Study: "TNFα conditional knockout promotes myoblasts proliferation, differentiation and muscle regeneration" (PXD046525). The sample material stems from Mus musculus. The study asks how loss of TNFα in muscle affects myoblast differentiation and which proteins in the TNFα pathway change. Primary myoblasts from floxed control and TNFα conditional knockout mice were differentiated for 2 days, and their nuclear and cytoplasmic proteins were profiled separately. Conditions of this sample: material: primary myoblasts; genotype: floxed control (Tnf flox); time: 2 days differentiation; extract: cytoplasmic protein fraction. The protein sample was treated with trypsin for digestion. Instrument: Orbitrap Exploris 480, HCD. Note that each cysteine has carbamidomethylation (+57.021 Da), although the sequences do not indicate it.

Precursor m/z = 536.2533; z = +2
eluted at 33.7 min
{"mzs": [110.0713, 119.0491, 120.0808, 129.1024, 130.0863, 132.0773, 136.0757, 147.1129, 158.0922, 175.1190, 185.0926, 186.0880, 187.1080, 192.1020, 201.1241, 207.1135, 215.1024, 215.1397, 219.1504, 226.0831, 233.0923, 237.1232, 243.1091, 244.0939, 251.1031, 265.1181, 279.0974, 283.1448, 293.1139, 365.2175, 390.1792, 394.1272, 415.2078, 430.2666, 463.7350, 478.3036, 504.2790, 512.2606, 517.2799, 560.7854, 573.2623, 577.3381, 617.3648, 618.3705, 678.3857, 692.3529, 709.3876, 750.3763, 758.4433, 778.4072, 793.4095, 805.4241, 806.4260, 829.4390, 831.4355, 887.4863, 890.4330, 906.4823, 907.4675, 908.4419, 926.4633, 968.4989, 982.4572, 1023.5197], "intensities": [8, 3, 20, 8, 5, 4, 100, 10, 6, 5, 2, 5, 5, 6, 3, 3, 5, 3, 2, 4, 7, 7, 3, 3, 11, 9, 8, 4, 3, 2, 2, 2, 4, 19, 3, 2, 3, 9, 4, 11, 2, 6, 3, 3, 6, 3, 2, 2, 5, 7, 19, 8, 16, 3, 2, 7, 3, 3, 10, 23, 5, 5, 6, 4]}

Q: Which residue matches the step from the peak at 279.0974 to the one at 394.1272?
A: For a gap of 115.0298, the match is aspartate (D), with residue mass 115.0269.

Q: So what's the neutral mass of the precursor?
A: Take the m/z, subtract 1.00728, multiply what remains by 2, and you get 1070.492 Da.

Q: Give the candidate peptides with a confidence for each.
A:
* YDDTFPSVK: 99%

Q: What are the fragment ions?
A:
- 120.08: immonium F
- 129.10: y1-18
- 130.09: y1-17
- 136.08: immonium Y
- 147.11: y1
- 185.09: int. PS
- 187.11: int. SV
- 251.10: a2
- 279.10: b2
- 394.13: b3
- 430.27: y4
- 577.34: y5
- 678.39: y6
- 793.41: y7
- 890.43: y8-18
- 908.44: y8

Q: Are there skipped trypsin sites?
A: Count: 0.

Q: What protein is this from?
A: Coatomer subunit zeta-2 (Copz2, Q9JHH9), residues 59 to 67.